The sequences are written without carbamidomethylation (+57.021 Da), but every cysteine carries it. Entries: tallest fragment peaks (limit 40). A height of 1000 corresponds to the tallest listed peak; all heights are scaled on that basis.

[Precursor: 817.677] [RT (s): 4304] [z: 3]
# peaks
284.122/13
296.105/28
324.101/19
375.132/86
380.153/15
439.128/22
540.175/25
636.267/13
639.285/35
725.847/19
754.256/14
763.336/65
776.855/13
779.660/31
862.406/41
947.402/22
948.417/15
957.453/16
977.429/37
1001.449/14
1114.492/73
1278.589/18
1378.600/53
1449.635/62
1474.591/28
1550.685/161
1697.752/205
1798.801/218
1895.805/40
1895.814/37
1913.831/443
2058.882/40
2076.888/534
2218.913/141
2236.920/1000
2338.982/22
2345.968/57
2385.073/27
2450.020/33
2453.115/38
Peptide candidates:
1. DVCYDTFTATYHDVGSEWER: 99%
Mods: only the fixed ones
Formula: C107H147N27O38S
Monoisotopic mass: 2450.0121 Da
Backbone bonds with an ion: 13 of 19
Order taken from the database: D1-V2, G15-R20
Fragment ions: 2236.920 y18 | 2076.888 y17 | 1913.831 y16 | 1798.801 y15 | 1697.752 y14 | 1550.685 y13 | 2218.913 y18-H2O | 375.132 b3 | 1114.492 y9 | 763.336 y6 | 1449.635 y12 | 1378.600 y11 | 862.406 y7 | 2058.882 y17-H2O | 977.429 y8 | 1895.814 y16-H2O | 639.285 y10++ | 296.105 internal-CY-CO | 1474.591 b12 | 540.175 internal-CYDT | 439.128 internal-CYD | 324.101 internal-CY | 948.417 y16-H2O++

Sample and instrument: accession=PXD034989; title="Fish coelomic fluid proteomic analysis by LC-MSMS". Proteolysis was carried out with trypsin. Instrument used: timsTOF Pro.